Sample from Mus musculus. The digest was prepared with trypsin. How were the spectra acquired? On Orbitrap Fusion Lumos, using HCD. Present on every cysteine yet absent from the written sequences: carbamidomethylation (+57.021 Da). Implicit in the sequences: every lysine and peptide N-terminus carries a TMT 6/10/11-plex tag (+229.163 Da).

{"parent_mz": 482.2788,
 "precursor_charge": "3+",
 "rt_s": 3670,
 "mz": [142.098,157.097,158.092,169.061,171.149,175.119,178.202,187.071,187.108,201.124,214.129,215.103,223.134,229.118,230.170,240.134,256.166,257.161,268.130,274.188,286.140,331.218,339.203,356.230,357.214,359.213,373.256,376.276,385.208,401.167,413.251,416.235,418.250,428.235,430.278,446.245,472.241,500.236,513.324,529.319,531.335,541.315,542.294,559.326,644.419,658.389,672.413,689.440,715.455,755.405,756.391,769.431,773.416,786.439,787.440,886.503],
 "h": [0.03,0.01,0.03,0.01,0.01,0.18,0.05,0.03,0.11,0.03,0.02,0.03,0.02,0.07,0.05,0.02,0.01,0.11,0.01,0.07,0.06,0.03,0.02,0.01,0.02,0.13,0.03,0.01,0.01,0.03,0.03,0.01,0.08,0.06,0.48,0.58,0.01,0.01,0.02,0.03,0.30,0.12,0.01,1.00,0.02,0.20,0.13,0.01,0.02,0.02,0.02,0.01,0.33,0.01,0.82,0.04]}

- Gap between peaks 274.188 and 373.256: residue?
  A difference of 99.068 is observed; it matches valine (V), residue mass 99.068.

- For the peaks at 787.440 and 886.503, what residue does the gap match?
  gap=99.063; residue=valine (V); residue mass=99.068

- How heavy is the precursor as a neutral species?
  The value is 1443.815 Da, the product of (m/z − 1.00728) and 3.

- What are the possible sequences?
  ESIIDVEGVVR, 99%

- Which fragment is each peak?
  157.097 (int. GV) | 158.092 (y1-NH3) | 169.061 (int. EG-H2O) | 175.119 (y1) | 187.071 (int. EG) | 187.108 (int. DV-CO) | 201.124 (int. SI) | 215.103 (int. DV) | 229.118 (int. ID) | 230.170 (whole tag) | 256.166 (int. GVV) | 257.161 (y2-NH3) | 268.130 (int. VEG-H2O) | 274.188 (y2) | 286.140 (int. VEG) | 331.218 (a1) | 356.230 (y3-NH3) | 359.213 (b1) | 373.256 (y3) | 385.208 (int. VEGV) | 401.167 (int. DVEG) | 413.251 (y4-NH3) | 418.250 (a2) | 428.235 (b2-H2O) | 430.278 (y4) | 446.245 (b2) | 531.335 (a3) | 541.315 (b3-H2O) | 542.294 (y5-NH3) | 559.326 (b3) | 644.419 (a4) | 658.389 (y6) | 672.413 (b4) | 755.405 (y7-H2O) | 756.391 (y7-NH3) | 769.431 (b5-H2O) | 773.416 (y7) | 787.440 (b5) | 886.503 (b6)

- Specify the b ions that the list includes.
  b1, b2, b3, b4, b5 and b6.